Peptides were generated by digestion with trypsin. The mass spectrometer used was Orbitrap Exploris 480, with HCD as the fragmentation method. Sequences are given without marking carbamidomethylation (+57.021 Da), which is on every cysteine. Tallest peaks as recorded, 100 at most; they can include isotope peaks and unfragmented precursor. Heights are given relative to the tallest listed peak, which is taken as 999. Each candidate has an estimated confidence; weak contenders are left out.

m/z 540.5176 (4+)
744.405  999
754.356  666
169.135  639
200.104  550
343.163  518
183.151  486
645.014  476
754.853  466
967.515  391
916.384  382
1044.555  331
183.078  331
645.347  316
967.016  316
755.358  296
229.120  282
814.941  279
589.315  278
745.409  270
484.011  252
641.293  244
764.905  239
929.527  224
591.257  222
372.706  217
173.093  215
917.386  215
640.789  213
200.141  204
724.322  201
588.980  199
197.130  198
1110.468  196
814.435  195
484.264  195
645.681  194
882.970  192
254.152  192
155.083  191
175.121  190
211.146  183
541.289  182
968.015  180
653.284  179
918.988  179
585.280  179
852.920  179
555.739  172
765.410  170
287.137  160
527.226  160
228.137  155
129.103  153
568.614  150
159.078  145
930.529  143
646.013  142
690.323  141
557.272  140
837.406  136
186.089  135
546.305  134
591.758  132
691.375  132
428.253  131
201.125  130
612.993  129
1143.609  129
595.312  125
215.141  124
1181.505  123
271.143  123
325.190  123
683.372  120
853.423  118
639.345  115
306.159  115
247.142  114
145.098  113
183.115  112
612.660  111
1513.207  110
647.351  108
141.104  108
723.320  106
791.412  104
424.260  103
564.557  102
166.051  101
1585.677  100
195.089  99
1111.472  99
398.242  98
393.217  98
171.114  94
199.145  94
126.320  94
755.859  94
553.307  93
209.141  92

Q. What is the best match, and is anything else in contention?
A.
1. LDNIPVGAVVAGHSEDSGHER [99%]

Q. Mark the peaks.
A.
y15++: 754.356
b3: 343.163
y15++ isotope: 754.853
y8: 916.384
y15++ 2nd isotope: 755.358
b2: 229.120
y12++ isotope: 641.293
y11++: 591.257
y8 isotope: 917.386
y12++: 640.789
y10: 1110.468
PVG internal: 254.152
y1: 175.121
y5: 585.280
y10++: 555.739
y2-NH3: 287.137
y9++: 527.226
VGA internal: 228.137
y17+++: 568.614
y13++: 690.323
y11++ isotope: 591.758
a2: 201.125
y11: 1181.505
NIP internal: 325.190
NIPV internal: 424.260
y10 isotope: 1111.472
y15++ 3rd isotope: 755.859
b5: 553.307

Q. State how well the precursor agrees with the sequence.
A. Theoretical m/z = 540.5174, thus error = +0.5 ppm.

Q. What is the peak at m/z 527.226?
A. m/z 527.226 is assigned as y9++, that is, the last 9 residues (HSEDSGHER), charge 2+.

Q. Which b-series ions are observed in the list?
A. b2, b3 and b5.

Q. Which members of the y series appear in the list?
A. y1, y5, y8, y9, y10, y11, y12, y13, y15 and y17.